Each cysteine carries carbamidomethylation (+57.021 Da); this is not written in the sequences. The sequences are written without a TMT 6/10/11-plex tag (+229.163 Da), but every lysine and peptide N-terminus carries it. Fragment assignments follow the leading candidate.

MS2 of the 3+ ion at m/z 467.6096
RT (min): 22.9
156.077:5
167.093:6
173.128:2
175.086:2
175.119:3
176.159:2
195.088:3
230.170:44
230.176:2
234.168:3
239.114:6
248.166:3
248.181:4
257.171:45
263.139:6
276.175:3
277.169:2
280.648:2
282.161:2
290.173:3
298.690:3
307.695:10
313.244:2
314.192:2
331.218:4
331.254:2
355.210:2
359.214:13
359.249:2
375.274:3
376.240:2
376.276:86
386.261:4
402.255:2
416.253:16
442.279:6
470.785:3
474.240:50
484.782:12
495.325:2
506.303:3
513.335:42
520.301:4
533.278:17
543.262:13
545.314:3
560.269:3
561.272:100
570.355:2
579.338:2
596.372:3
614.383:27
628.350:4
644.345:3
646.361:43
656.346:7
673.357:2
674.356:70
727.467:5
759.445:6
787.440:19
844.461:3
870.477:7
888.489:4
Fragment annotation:
376.276 → y1+ +K
513.335 → y2+ +H
257.171 → y2++
614.383 → y3+ +T
307.695 → y3++
727.467 → y4+ +L
359.214 → b1+ +E
474.240 → b2+ +D
561.272 → b3+ +S
674.356 → b4+ +L
787.440 → b5+ +L
888.489 → b6+ +T
359.249 → y1-NH3+
495.325 → y2-H2O+
596.372 → y3-H2O+
298.690 → y3-H2O++
543.262 → b3-H2O+
656.346 → b4-H2O+
870.477 → b6-H2O+
331.218 → a1+
533.278 → a3+
646.361 → a4+
759.445 → a5+
239.114 → TH internal
230.170 → whole tag
Candidate sequences:
- EDSLLTHK [0.99]
Modifications: only the fixed ones
Molecular formula: C56[13C]8H107N13[15N]2O19
Theoretical neutral mass: 1399.8077 Da
Cleavages seen: 7 of 7

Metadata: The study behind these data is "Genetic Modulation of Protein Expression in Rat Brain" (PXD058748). The sample is from Rattus norvegicus. Conditions of this sample: material: whole brain. Enzymatic digestion was performed using trypsin. These are HCD spectra acquired on Orbitrap Fusion.